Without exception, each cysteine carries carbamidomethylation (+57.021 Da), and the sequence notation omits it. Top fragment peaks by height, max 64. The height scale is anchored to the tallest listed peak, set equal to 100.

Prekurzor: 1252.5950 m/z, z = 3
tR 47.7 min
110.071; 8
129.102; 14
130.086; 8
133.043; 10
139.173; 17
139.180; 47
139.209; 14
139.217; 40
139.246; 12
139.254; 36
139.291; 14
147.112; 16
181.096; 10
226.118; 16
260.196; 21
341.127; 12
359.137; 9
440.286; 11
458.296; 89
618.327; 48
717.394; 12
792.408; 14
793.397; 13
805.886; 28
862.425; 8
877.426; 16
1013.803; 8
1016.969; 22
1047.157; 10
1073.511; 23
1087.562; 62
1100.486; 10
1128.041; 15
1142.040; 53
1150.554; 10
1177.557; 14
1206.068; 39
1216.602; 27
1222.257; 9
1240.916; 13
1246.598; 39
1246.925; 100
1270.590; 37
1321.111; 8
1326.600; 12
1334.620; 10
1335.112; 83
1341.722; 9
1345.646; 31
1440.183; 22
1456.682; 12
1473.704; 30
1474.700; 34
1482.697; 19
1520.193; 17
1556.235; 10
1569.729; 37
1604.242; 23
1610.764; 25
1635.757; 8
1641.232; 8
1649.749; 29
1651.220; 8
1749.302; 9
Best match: PQGPQQRPPLLQ(deam)QCCNELHQEEPLCVCPTLK
Est. probability: 65%
Competing matches: PQGPQQRPPLLQQCCN(deam)ELHQEEPLCVCPTLK (confidence 10%); PQGPQ(deam)QRPPLLQQCCNELHQEEPLCVCPTLK (confidence 5%); PQGPQQ(deam)RPPLLQQCCNELHQEEPLCVCPTLK (confidence 5%)
The doubt is over which residue is modified.
Precursor neutral mass: 3754.763 Da
Fragment annotation for the first candidate: immonium H (110.071); y_1-H2O (129.102); y_1-NH3 (130.086); immonium C(cam) (133.043); y_1 (147.112); b_2 (226.118); y_2 (260.196); internal-CPT-H2O (341.127); internal-CPT (359.137); y_4-H2O (440.286); y_4 (458.296); y_5 (618.327); y_6 (717.394); b_7 (792.408); y_13(2+) (805.886); y_14(2+) (862.425); y_7 (877.426); b_17(2+) (1016.969); b_18(2+) (1073.511); y_9 (1087.562); b_19(2+) (1142.040); y_29(3+) (1177.557); b_20(2+) (1206.068); y_10 (1216.602); parent-H2O(3+) (1246.598); parent-NH3(3+) (1246.925); b_21(2+) (1270.590); b_22-NH3(2+) (1326.600); b_22(2+) (1335.112); b_12 (1341.722); y_11 (1345.646); b_24(2+) (1440.183); y_12-NH3 (1456.682); y_12 (1473.704); y_12 M+1 (1474.700); y_24(2+) (1482.697); b_25(2+) (1520.193); b_26(2+) (1569.729); y_13 (1610.764); b_27-NH3(2+) (1641.232); b_27(2+) (1649.749)

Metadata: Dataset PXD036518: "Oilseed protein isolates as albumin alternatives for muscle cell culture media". The sample: organism: Brassica napus; material: rapeseed protein isolate; extract: alkaline extraction, acid precipitation, soluble at pH 7.2, ultrafiltration 3 kDa. Proteins were subjected to digestion with trypsin. The measurements used Orbitrap Exploris 480 as the mass spectrometer and HCD for fragmentation.